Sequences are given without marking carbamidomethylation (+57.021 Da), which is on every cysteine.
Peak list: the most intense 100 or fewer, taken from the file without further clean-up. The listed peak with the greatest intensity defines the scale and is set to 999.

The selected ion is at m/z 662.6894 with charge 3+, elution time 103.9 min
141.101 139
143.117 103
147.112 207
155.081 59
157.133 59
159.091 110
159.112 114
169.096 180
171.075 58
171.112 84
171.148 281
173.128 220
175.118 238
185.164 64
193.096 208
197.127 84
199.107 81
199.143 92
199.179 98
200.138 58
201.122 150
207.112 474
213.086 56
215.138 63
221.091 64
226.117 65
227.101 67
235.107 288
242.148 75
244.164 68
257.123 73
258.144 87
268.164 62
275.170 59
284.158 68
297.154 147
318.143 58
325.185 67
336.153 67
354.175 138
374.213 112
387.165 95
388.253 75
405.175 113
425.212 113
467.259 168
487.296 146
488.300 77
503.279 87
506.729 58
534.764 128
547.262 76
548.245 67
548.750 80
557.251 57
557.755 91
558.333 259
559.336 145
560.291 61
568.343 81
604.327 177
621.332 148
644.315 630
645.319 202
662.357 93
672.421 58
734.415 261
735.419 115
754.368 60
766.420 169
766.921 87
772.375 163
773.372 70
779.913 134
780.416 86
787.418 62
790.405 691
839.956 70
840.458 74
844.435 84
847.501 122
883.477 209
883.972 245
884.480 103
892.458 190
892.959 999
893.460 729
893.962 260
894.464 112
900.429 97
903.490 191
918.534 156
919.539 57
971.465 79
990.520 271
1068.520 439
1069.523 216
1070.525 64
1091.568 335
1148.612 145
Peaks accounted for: y1 175.118, y5 547.262, y6 644.315, y7 772.375, y8 900.429, y9 971.465, y10 1068.520, y10^2 534.764, b2 169.096, b3 226.117, b4 354.175, b5 467.259, b7 621.332, b8 734.415, b9 847.501, b10 918.534, y7-H2O 754.368, a2 141.101, int. AGQ 257.123, int. LPG 268.164, int. PAQ 297.154, int. PAQQ 425.212, y6 iso1 645.319, b8 iso1 735.419, y7 iso1 773.372, b10 iso1 919.539, y10 iso1 1069.523, y10 iso2 1070.525
Peptide call: PAGQLPGLLAPAQQPSGPMR
Chance of being right: 0.99
Theoretical neutral mass: 1985.0517 Da | Error: -2.7 ppm | Explained intensity: 29% | Backbone bonds with an ion: 14 of 19 | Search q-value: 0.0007 | Neutral mass: 1985.046 Da | Stretches of unproven order: P1-A2, P6-G7, S16-M19

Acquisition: This one is from Sparus aurata. Sample details: material: skin mucus; treatment: hypoxia. Digested with trypsin. The experiment used Q Exactive as its mass spectrometer.